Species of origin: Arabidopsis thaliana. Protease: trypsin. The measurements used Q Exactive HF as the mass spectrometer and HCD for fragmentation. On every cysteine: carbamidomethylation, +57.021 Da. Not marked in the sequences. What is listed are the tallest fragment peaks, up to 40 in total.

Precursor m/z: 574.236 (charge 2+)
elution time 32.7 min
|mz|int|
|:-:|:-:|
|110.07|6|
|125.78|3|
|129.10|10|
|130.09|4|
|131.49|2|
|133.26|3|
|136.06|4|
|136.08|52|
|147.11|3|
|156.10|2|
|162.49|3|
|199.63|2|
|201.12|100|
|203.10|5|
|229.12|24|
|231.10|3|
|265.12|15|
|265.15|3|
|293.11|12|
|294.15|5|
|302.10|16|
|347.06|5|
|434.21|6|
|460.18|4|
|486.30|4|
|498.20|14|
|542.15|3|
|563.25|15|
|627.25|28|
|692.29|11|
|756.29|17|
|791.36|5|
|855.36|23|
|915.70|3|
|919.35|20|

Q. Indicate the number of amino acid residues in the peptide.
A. Number of residues: 9.

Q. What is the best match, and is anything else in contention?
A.
- DIYEEGM[Oxidation]M[Oxidation]K (high)

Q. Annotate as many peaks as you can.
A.
129.10,y1-H2O
130.09,y1-NH3
136.08,Y immonium
147.11,y1
201.12,a2
229.12,b2
265.12,int(YE-CO)
293.11,int(YE)
294.15,y2
434.21,y4-CH4SO
460.18,y7^2
498.20,y4
563.25,y5-CH4SO
627.25,y5
692.29,y6-CH4SO
756.29,y6
855.36,y7-CH4SO
919.35,y7

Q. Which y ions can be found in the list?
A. y1, y2, y4, y5, y6 and y7.

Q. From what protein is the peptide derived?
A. Uncharacterized protein (At5g28740, A0A178ULT4), residues 270 to 278 (not unique: other genes encoding it, 3).